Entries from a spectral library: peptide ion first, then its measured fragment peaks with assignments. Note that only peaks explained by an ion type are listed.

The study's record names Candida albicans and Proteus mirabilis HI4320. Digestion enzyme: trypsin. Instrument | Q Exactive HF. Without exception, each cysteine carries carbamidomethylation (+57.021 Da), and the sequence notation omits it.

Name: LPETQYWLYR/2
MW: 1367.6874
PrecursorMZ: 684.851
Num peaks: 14
136.076 50 immonium Y
175.119 56 y1
183.149 39 a2
211.144 36 b2
310.139 17 PET-H2O internal
321.155 18 y2-NH3
328.149 24 PET internal
338.181 26 y2
451.266 30 y3
637.345 50 y4
800.407 61 y5
928.469 37 y6
1029.512 100 y7
1158.560 67 y8
Assignment confidence: 99%